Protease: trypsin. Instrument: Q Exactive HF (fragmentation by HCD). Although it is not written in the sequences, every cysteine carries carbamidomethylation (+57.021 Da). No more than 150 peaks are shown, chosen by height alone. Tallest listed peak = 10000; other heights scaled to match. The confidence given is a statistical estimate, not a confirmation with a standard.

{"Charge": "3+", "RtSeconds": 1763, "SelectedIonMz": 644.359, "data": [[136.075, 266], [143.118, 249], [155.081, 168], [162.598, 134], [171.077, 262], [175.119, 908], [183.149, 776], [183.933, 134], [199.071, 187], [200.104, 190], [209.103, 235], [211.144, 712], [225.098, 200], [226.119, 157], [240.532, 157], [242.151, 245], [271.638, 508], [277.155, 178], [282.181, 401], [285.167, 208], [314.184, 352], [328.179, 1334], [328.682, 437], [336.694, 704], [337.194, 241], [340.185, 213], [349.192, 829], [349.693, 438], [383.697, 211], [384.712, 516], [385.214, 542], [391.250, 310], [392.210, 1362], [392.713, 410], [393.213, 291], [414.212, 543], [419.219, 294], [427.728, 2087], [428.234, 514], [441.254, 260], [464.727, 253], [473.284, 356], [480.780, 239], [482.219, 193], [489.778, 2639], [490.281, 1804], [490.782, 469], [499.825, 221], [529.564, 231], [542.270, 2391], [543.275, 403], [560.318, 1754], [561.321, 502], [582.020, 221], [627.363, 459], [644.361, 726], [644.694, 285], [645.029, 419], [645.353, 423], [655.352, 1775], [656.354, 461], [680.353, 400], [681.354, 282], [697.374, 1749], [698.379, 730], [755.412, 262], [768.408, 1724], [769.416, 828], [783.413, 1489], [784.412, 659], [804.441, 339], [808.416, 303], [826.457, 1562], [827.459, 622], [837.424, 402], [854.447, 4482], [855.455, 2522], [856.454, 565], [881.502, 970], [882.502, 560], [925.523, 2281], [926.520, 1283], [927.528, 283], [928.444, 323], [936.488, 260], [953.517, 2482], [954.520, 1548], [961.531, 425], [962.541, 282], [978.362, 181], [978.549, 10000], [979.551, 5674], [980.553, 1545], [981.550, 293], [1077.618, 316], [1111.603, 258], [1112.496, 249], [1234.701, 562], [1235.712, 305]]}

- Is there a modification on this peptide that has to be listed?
  Negative.

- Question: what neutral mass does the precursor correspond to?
  Multiplying (m/z − 1.00728) by 3 gives a neutral mass of 1930.055 Da.

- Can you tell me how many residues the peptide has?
  17 residues in total.

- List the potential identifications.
  RQEQIQAVPLAHSQAVR (99%)

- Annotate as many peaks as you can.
  y1 at 175.119, int. PL-CO at 183.149, int. QA at 200.104, int. AH at 209.103, int. PL at 211.144, int. HS at 225.098, int. QI at 242.151, b4 2+ at 271.638, int. PLA at 282.181, b2 at 285.167, b5 2+ at 328.179, b5 2+ isotope at 328.682, y6-H2O 2+ at 340.185, y6 2+ at 349.192, y6 2+ isotope at 349.693, b6-NH3 2+ at 383.697, y7 2+ at 384.712, b6 2+ at 392.210, b6 2+ isotope at 392.713, b6 2+ 2nd isotope at 393.213, b3 at 414.212, b7-NH3 2+ at 419.219, b7 2+ at 427.728, b7 2+ isotope at 428.234, y8 2+ at 441.254, y4 at 473.284, y9 2+ at 489.778, y9 2+ isotope at 490.281, y9 2+ 2nd isotope at 490.782, b4 at 542.270, b4 isotope at 543.275, y5 at 560.318, y5 isotope at 561.321, parent 3+ at 644.361, parent 3+ isotope at 644.694, parent 3+ 2nd isotope at 645.029, b5 at 655.352, b5 isotope at 656.354, y6-NH3 at 680.353, y6-NH3 isotope at 681.354, y6 at 697.374, y6 isotope at 698.379, a6 at 755.412, y7 at 768.408, y7 isotope at 769.416, b6 at 783.413, b6 isotope at 784.412, a7 at 826.457, a7 isotope at 827.459, b7-NH3 at 837.424, b7 at 854.447, b7 isotope at 855.455, b7 2nd isotope at 856.454, y8 at 881.502, y8 isotope at 882.502, a8 at 925.523, a8 isotope at 926.520, a8 2nd isotope at 927.528, b8-NH3 at 936.488, b8 at 953.517, b8 isotope at 954.520, y9-NH3 at 961.531, y9-NH3 isotope at 962.541, y9 at 978.549, y9 isotope at 979.551, y9 2nd isotope at 980.553, y9 3rd isotope at 981.550, y10 at 1077.618, b11 at 1234.701, b11 isotope at 1235.712

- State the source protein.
  Plectin (A0A8D0NHE9), residues 1991 to 2007; the same sequence is also encoded elsewhere (other genes: 23).

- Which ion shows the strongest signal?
  It is y9 at m/z 978.549: the last 9 residues (PLAHSQAVR), charge 1+.

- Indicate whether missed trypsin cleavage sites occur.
  1; cleavage was missed after R1.